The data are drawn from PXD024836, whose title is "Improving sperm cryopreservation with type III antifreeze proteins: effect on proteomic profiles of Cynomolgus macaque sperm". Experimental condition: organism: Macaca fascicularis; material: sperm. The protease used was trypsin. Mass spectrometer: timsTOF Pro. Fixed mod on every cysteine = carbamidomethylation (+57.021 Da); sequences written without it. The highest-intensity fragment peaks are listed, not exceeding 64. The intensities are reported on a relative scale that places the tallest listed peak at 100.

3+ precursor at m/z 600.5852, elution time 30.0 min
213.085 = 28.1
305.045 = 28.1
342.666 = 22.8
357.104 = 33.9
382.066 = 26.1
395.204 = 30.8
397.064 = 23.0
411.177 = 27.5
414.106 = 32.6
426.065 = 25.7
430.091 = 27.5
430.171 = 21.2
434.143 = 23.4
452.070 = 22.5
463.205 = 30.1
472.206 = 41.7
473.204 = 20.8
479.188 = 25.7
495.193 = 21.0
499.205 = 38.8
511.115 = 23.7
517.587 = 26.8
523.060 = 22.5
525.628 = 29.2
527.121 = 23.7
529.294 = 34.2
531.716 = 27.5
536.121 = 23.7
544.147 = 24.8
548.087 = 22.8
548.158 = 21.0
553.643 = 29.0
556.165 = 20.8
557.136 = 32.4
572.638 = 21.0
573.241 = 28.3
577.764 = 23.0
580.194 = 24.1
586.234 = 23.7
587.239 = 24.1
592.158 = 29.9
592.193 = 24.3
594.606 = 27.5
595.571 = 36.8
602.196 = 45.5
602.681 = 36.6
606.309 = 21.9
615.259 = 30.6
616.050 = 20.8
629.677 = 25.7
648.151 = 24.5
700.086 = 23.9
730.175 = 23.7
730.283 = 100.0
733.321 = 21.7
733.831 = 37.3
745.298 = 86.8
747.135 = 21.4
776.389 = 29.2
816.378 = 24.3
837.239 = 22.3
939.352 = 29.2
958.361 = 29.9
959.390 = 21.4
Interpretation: HQYWDIPDGTDCHR
Estimated probability: 65%
Not ruled out: another sequence or form (confidence 35%)
Peak assignments: 411.177 is b3-H2O+; 472.206 is y3+; 479.188 is y8++; 587.239 is y4+; 615.259 is b4+; 730.283 is b5+; 745.298 is y6+; 939.352 is y8-H2O+